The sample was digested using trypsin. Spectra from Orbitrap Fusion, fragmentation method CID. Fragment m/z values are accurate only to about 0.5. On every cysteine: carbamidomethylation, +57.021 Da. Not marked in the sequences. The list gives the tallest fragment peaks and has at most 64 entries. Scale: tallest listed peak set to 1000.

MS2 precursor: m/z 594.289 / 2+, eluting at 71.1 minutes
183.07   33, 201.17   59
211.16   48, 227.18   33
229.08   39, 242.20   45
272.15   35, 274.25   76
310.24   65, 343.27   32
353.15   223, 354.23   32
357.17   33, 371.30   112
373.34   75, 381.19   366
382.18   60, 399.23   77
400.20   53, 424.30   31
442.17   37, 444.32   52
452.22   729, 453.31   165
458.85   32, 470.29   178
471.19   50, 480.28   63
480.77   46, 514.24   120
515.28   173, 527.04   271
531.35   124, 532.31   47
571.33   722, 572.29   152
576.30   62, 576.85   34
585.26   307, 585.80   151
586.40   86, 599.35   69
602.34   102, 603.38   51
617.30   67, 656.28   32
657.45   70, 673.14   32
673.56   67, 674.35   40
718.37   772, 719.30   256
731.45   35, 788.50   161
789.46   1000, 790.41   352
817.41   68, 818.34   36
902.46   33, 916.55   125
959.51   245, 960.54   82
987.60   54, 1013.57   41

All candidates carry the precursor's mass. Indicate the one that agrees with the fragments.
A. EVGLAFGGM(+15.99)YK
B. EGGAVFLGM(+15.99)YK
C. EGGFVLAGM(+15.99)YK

The answer is EVGLAFGGM(+15.99)YK, option A. In terms of matched b and y ions, the counts are 15 for A, 4 for B and 7 for C.

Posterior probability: 0.99
What each peak is:
201.17,a2
211.16,b2-H2O
229.08,b2
310.24,y2
371.30,a4
381.19,b4-H2O
382.18,b4-H2O 13C
399.23,b4
452.22,y8 2+ or b5-H2O
470.29,b5
471.19,b5 13C
480.28,y9 2+
514.24,y4
571.33,y5
572.29,y5 13C
585.26,parent-H2O 2+
599.35,b6-H2O
617.30,b6
656.28,b7-H2O
674.35,b7
718.37,y6
719.30,y6 13C
731.45,b8
789.46,y7
790.41,y7 13C
902.46,y8
959.51,y9
960.54,y9 13C